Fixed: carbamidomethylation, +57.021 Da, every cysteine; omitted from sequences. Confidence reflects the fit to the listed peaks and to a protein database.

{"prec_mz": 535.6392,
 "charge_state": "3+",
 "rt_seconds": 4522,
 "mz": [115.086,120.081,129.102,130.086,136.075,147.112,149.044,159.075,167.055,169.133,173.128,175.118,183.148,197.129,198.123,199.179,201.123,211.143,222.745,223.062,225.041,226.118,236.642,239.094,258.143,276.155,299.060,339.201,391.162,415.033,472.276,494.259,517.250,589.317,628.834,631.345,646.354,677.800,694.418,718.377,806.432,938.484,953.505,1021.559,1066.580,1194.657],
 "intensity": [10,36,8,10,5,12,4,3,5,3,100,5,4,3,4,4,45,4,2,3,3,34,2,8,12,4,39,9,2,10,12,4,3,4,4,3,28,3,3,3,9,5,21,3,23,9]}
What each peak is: -
Best hit: unassigned
Precursor neutral mass: 1603.896 Da

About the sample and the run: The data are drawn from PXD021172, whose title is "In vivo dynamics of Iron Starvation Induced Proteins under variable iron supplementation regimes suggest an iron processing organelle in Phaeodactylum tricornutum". The origin of the sample is Phaeodactylum tricornutum. Experimental condition: material: cells. Enzymatic digestion was performed using trypsin. Instrument | Q Exactive Plus.